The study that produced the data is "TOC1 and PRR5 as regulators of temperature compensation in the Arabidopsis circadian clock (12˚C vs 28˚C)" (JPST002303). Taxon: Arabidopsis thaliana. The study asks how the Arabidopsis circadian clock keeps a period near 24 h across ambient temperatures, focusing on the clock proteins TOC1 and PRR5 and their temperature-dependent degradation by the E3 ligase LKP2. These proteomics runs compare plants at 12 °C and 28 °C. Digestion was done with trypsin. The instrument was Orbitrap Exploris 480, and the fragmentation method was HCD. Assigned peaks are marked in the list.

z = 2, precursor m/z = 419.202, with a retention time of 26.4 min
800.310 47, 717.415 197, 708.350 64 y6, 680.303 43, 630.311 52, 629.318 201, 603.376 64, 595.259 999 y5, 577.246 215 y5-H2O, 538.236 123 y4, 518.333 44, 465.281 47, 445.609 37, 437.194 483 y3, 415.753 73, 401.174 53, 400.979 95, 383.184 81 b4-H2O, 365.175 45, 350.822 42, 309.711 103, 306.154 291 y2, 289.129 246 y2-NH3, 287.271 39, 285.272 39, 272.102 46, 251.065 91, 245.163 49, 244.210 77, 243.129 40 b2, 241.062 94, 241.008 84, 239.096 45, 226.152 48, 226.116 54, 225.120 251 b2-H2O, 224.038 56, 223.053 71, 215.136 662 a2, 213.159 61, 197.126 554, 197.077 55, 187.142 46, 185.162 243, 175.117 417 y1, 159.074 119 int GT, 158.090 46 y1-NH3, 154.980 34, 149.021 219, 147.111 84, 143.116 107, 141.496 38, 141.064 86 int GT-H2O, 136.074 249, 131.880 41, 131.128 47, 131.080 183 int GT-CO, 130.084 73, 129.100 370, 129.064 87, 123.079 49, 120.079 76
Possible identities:
1. ELGTMMR, probability 99%
Modified residues: none; Elemental formula: C33H60N10O11S2; Cleavages seen: 6 of 6; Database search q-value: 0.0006; Order not fixed by the main ion series: none